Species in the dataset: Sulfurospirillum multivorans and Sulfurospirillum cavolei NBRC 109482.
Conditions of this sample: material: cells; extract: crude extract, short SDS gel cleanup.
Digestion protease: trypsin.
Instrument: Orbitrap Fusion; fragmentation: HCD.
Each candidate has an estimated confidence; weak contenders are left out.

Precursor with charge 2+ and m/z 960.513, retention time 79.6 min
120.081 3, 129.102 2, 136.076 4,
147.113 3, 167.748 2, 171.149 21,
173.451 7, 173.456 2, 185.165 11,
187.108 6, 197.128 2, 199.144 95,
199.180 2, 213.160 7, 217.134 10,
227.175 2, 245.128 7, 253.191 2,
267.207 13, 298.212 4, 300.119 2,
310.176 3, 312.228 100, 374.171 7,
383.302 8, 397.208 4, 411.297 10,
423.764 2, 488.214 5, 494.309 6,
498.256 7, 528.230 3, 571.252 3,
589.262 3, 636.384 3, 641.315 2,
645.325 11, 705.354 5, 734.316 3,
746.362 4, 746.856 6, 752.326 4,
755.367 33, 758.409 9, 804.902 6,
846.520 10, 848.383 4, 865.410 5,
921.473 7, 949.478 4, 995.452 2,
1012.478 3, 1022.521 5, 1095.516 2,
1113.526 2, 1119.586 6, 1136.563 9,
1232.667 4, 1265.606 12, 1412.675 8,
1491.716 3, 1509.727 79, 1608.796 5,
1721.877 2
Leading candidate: VVIVPFENTYLFTSYK - 0.99
Modifications: none
Share of listed intensity explained: 82%
Protein match: Sulfate adenylyltransferase (SMUL_2405, A0AA86AN11)
Protein positions: 226-241
Organism: Sulfurospirillum multivorans
Matched peaks:
120.08	F immonium
129.10	y1-H2O
136.08	Y immonium
147.11	y1
171.15	a2
185.17	internal VI-CO
197.13	internal VP
199.14	b2
213.16	internal VI
217.13	internal PF-CO
245.13	internal PF
310.18	y2
312.23	b3
374.17	internal PFE
383.30	a4
397.21	y3
411.30	b4
488.21	internal PFEN
498.26	y4
589.26	internal PFENT
645.33	y5
746.36	y12-H2O 2+
746.86	y12-NH3 2+
752.33	internal PFENTY
755.37	y12 2+
758.41	y6
804.90	y13 2+
921.47	y7
1022.52	y8
1136.56	y9
1265.61	y10
1412.68	y11
1491.72	y12-H2O
1509.73	y12
1608.80	y13
1721.88	y14
Probably mixed in: AFQDNLLGIMLPASTSSR/2 at m/z 961.00, with y7 705.35, y9 949.48, y11 1119.59, y12 1232.67